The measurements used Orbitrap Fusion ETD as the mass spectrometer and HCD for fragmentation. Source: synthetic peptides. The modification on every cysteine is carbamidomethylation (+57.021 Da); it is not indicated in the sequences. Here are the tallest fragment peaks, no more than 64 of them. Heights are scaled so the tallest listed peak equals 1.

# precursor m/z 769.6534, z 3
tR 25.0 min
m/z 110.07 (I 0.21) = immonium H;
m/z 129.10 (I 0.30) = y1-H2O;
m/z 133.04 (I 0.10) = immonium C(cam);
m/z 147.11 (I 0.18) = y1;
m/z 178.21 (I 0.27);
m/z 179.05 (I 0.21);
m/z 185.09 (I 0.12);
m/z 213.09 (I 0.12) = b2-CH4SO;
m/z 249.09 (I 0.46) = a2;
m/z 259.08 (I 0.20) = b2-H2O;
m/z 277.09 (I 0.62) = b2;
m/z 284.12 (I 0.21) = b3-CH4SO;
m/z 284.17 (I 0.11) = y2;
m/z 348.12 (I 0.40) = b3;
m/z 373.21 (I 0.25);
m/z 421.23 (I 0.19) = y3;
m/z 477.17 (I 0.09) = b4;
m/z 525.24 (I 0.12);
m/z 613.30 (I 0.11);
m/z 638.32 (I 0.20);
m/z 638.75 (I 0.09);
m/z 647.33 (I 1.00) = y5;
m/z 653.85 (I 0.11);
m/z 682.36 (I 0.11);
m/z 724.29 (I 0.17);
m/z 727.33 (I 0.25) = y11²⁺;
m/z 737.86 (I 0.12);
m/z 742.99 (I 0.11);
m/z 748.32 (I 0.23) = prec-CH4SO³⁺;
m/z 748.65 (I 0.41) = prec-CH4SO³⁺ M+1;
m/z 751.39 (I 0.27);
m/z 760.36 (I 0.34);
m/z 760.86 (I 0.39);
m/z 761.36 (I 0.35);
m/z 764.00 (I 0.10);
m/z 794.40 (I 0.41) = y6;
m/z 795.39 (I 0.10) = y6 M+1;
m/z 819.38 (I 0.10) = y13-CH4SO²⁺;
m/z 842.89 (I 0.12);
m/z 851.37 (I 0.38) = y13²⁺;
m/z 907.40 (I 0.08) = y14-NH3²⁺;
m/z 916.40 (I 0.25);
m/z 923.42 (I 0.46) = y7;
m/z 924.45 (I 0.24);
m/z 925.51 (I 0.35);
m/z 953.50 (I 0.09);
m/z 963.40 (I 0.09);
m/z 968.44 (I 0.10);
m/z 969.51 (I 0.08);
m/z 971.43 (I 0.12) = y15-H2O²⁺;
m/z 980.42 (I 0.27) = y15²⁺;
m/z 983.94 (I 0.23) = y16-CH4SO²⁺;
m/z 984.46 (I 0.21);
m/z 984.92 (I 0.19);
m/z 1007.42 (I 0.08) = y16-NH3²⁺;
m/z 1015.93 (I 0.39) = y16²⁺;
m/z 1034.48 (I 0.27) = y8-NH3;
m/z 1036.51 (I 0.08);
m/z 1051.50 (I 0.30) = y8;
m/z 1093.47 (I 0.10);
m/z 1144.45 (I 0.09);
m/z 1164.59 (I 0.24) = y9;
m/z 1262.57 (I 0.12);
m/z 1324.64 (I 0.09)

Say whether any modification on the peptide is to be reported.
Yes, it bears oxidation on M1 and oxidation on M7.

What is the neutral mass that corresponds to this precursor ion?
2305.938 Da, which is the difference m/z − 1.00728 multiplied by 3.

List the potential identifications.
M[+15.9949]EAEETM[+15.9949]ECLQEFPEHHK (confidence 0.99)